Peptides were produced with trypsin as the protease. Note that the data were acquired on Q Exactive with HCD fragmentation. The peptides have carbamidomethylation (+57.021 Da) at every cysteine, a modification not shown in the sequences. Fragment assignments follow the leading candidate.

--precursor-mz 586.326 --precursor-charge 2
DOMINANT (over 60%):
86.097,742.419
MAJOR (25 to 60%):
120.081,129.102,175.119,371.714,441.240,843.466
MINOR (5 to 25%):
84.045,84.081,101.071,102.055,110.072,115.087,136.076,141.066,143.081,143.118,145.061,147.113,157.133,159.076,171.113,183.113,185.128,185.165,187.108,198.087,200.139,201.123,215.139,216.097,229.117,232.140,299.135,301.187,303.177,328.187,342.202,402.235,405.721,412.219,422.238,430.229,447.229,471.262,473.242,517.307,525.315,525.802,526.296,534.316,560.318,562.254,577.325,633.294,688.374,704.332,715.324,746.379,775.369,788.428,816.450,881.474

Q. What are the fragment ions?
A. {"84.045": "immonium Q-NH3", "86.097": "immonium L/I", "101.071": "immonium Q", "141.066": "b2-H2O", "159.076": "b2", "175.119": "y1", "198.087": "b3-H2O", "216.097": "b3", "232.140": "y2", "303.177": "y3", "371.714": "y7++", "402.235": "a5", "412.219": "b5-H2O", "422.238": "y8++", "430.229": "b5", "517.307": "y5", "742.419": "y7", "843.466": "y8"}

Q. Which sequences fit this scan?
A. GTGLTPQTLAGR [99%]

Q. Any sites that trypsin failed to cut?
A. It has none.

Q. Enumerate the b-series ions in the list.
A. b2, b3 and b5.